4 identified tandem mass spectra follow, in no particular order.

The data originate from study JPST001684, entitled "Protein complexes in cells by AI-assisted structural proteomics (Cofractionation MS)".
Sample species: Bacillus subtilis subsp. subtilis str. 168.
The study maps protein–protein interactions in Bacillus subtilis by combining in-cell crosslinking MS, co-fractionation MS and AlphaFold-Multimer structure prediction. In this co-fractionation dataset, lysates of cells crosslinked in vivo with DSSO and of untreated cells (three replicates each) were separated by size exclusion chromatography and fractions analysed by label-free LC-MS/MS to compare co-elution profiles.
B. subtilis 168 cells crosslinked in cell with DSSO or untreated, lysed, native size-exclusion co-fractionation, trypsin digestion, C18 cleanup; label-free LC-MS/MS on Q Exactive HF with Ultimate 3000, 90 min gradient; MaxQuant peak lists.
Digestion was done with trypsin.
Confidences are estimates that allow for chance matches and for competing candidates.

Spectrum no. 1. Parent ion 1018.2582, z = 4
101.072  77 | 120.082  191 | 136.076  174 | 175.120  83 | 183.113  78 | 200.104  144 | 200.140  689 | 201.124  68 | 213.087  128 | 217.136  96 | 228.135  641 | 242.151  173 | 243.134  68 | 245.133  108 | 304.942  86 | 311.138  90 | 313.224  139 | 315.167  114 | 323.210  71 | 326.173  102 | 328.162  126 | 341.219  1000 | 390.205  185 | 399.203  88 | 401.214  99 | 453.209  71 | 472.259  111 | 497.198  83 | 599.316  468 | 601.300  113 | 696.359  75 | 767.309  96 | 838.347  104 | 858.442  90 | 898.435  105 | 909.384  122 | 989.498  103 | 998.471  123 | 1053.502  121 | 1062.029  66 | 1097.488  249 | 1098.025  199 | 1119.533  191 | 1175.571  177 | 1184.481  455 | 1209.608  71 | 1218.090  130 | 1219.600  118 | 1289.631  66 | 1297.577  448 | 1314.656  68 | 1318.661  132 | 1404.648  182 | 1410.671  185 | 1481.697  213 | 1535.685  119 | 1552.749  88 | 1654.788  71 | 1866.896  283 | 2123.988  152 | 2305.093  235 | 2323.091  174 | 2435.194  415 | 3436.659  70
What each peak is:
- y7+, 767.309
- y8+, 838.347
- y9+, 909.384
- y13+, 1297.577
- y14+, 1410.671
- y15+, 1481.697
- y16+, 1552.749
- y19++, 898.435
- y20+, 1866.896
- y25+, 2435.194
- y25++, 1218.090
- b2+, 228.135
- b3+, 341.219
- b4+, 472.259
- b5+, 601.300
- b8+, 858.442
- y22-NH3++, 1053.502
- y24-NH3+, 2305.093
- b3-H2O+, 323.210
- b11-H2O+, 1175.571
- a2+, 200.140
- a3+, 313.224
- int(TV-H2O), 183.113
- int(QA), 200.104
- int(TV), 201.124
- int(LM-CO), 217.136
- int(IQ), 242.151
- int(IE), 243.134
- int(LM), 245.133
- int(AAAT), 315.167
- int(QAQ), 328.162
- int(AQQA), 399.203
- Imm-Q, 101.072
- Imm-Y, 136.076
Top candidate: NLLMESGLYTAIETVIQAQQAAATAAIISSTAASHTHDGN
Chance of being right: 0.90
Not ruled out: n/a
Molecular formula: C173H281N49O62S
Bond coverage: 15 of 39
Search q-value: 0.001
Residues the ladder does not order: N1-L2, S6-L8, Y9-V15, I16-Q20, A22-T24, I28-T31, S34-N40

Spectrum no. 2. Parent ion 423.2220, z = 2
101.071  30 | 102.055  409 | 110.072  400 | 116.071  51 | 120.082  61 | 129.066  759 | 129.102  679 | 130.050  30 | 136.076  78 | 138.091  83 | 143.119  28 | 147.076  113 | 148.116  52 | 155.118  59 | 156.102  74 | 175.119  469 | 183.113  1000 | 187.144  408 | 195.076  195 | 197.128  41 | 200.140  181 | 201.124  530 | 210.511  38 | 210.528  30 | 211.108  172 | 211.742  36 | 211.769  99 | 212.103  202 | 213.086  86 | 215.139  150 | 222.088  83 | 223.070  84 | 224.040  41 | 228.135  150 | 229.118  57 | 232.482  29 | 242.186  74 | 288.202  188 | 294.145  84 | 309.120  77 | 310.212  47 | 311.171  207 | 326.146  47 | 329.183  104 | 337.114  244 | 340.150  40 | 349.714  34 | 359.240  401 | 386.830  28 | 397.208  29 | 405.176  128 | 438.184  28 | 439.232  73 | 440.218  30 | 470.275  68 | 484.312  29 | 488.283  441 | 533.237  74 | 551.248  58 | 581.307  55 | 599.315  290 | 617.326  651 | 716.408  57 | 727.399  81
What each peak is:
- y1+, 175.119
- y2+, 288.202
- y3+, 359.240
- y4+, 488.283
- y5+, 617.326
- b2+, 229.118
- y4-H2O+, 470.275
- y5-H2O+, 599.315
- b2-H2O+, 211.108
- b3-H2O+, 340.150
- a1+, 102.055
- a2+, 201.124
Top candidate: EVEEALR
Chance of being right: 0.98
Not ruled out: n/a
Molecular formula: C35H60N10O14
Bond coverage: 5 of 6
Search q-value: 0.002
Residues the ladder does not order: E1-V2

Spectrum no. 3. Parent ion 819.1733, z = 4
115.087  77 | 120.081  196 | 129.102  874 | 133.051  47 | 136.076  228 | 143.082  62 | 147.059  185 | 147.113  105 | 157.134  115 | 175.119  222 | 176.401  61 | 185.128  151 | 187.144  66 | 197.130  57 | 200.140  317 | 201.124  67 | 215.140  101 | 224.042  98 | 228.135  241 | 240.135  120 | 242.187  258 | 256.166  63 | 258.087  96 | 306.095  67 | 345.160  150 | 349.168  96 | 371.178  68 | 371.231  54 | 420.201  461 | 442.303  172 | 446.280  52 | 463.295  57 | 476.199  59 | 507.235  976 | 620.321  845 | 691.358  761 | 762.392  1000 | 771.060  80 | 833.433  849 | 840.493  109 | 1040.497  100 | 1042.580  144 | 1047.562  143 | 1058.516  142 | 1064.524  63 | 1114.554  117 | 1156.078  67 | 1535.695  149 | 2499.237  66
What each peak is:
- y1+, 175.119
- y2+, 349.168
- y3+, 420.201
- y4+, 507.235
- y5+, 620.321
- y6+, 691.358
- y7+, 762.392
- y8+, 833.433
- y10+, 1047.562
- b2+, 242.187
- b3+, 371.231
- b7+, 840.493
- b19++, 1064.524
- b21-NH3++, 1156.078
- int(AA-CO), 115.087
- int(AA), 143.082
- int(LA-CO), 157.134
- int(LA), 185.128
- int(TL-CO), 187.144
- int(PV), 197.130
- int(LN-CO), 200.140
- int(VT), 201.124
- int(TL), 215.140
- int(LN), 228.135
- int(LAA), 256.166
Top candidate: LKEELNIPVMHDDQHGTAVVTLAAAISAC[+71.0371]R
Chance of being right: 0.90
Not ruled out: n/a

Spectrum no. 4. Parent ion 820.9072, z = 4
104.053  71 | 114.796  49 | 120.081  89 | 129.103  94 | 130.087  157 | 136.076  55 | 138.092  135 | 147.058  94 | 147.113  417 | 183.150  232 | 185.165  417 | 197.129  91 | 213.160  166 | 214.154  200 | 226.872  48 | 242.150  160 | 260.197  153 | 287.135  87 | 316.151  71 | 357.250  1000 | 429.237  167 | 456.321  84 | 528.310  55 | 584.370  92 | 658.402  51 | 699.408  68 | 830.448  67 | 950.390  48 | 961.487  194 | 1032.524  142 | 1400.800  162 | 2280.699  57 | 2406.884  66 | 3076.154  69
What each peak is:
- y1+, 147.113
- y2+, 260.197
- y3+, 357.250
- y4+, 456.321
- y6+, 584.370
- y7+, 699.408
- y8+, 830.448
- y9+, 961.487
- y10+, 1032.524
- b2+, 213.160
- b4+, 429.237
- b5+, 528.310
- y1-H2O+, 129.103
- y1-NH3+, 130.087
- a2+, 185.165
- int(VP), 197.129
- int(SQA), 287.135
- int(VSE), 316.151
- Imm-M, 104.053
Top candidate: LVSEVLESNGSTSQASIC[+71.0371]ASTLAMMDAGVPIK
Chance of being right: 0.90
Not ruled out: n/a